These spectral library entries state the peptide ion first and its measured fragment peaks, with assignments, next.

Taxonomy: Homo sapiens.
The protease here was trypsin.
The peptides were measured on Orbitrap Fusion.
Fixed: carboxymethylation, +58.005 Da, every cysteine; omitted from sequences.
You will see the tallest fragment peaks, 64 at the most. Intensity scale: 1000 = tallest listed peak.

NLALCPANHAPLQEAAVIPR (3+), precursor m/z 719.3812
- 110.122 : 21
- 126.369 : 29
- 136.075 : 41
- 150.217 : 30
- 157.667 : 40
- 171.250 : 30
- 173.471 : 1000
- 183.116 : 34
- 200.139 : 260 [a2]
- 211.108 : 36 [b2-17]
- 213.376 : 37
- 228.134 : 233 [b2]
- 272.173 : 83 [y2]
- 273.638 : 36
- 299.172 : 171 [b3]
- 474.568 : 38
- 481.691 : 43
- 481.805 : 74
- 481.899 : 54
- 484.326 : 37 [y4]
- 491.238 : 58 [internal-PANHA]
- 589.211 : 39
- 626.401 : 45 [y6]
- 665.820 : 42
- 701.350 : 72 [b13^2]
- 714.384 : 45
- 784.438 : 47
- 792.442 : 136 [y15^2]
- 792.944 : 151 [y15^2 M+1]
- 872.943 : 47 [y16^2]
- 873.450 : 57 [y16^2 M+1]
- 888.464 : 45
- 957.485 : 50
- 965.005 : 78 [y18^2]
- 965.516 : 126
- 965.999 : 102
- 1001.464 : 43
- 1093.639 : 337 [y10]
- 1160.803 : 44
- 1164.663 : 99 [y11]
- 1301.750 : 50 [y12]
Reliability: secure, 99%